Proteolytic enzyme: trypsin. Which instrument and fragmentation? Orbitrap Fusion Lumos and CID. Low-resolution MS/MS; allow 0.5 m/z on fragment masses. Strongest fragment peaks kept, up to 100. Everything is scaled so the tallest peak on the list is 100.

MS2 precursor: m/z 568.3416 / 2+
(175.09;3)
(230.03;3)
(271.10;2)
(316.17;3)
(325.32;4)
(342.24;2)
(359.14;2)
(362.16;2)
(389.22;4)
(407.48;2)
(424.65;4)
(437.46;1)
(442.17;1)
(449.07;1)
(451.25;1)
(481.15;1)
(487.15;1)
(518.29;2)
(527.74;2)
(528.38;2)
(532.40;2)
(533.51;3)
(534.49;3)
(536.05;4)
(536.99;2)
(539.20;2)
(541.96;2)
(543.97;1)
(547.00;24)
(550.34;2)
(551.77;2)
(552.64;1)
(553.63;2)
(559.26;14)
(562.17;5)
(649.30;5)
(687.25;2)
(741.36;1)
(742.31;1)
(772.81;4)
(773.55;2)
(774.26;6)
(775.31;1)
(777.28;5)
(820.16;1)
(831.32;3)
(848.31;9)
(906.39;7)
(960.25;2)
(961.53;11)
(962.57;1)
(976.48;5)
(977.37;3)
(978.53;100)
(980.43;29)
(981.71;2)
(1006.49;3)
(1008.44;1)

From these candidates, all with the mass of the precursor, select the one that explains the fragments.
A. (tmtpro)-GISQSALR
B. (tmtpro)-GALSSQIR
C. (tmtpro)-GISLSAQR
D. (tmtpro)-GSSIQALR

D = (tmtpro)-GSSIQALR.

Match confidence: high, 99%
Matched peaks:
175.09 y1
774.26 y7
536.05 b3
649.30 b4
777.28 b5
848.31 b6
961.53 b7
518.29 b3-H2O
831.32 b6-NH3
559.26 prec-H2O 2+
536.99 b3 13C
775.31 y7 13C
962.57 b7 13C